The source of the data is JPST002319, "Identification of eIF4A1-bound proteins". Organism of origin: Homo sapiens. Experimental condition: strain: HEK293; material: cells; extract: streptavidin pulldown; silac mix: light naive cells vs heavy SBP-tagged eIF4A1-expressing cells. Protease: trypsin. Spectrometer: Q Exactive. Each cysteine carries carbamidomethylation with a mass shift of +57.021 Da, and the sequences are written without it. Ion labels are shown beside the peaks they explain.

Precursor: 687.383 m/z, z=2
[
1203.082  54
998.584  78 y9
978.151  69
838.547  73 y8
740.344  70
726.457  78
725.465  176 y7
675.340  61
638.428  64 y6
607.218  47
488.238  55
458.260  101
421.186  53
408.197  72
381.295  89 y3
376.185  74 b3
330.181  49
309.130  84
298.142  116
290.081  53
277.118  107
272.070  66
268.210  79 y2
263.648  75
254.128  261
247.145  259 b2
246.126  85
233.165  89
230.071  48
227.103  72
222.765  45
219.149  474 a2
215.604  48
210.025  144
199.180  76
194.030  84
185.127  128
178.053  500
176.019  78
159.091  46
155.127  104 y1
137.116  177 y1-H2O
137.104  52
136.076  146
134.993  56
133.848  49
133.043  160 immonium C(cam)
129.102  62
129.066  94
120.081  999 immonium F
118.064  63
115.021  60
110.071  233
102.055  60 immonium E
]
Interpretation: VFECISSGIILK(+8) (99%)
Molecular formula: C56[13C]6H104N12[15N]2O18S
Theoretical neutral mass: 1372.7516 Da
Protein: Zinc finger RNA-binding protein (ZFR, Q96KR1)
Location: 971-982
Precursor neutral mass: 1372.751 Da
Stretches of unproven order: V1-F2, S7-I9